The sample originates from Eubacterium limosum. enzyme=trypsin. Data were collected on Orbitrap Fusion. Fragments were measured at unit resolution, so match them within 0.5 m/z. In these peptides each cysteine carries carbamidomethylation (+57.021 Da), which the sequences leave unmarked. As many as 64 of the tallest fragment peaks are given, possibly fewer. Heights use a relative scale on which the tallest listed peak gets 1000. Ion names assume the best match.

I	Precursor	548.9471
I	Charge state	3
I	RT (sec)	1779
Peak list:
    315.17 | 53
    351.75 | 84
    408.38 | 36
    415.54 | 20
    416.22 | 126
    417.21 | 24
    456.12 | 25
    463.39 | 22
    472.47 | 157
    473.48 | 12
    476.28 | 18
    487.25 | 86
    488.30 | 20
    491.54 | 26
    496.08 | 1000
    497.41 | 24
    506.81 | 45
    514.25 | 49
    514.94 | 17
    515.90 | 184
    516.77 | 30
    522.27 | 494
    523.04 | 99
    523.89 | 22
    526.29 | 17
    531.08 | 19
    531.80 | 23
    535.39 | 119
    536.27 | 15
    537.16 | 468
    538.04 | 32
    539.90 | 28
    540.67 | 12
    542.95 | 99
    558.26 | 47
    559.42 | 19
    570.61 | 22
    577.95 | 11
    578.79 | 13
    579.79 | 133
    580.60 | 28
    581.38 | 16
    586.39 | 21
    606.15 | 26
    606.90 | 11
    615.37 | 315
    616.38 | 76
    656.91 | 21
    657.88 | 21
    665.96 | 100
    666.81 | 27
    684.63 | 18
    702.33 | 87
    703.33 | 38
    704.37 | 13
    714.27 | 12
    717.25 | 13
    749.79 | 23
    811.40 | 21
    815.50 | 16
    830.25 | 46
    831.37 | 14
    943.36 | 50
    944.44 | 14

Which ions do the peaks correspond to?
y3 +PAK 315.17, y4 +T 416.22, y5 +A 487.25, y6 +A 558.26, y8 +SG 702.33, y8^2 351.75, y9^2 +L 408.38, y12^2 +NEL 586.39, b7 830.25, b8 +L 943.36, b8^2 472.47, b9^2 +S 515.90, b11^2 +GA 579.79, b13^2 +AT 665.96, b4-H2O 456.12, b10-H2O^2 535.39, y7 or b12^2 615.37, precursor-H2O^3 542.95, y4 isotope 417.21, y5 isotope 488.30, y6 isotope 559.42, y8 isotope 703.33, b7 isotope 831.37, b8 isotope 944.44

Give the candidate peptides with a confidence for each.
EALCNELLSGAATPAK, 99%

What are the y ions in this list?
y3, y4, y5, y6, y8, y9 and y12.

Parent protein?
Solute-binding protein family 5 domain-containing protein (B2M23_08295, A0AAC9QU12), residues 314 to 329 (not unique: other genes encoding it, 1).

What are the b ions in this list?
b7, b8, b9, b11 and b13.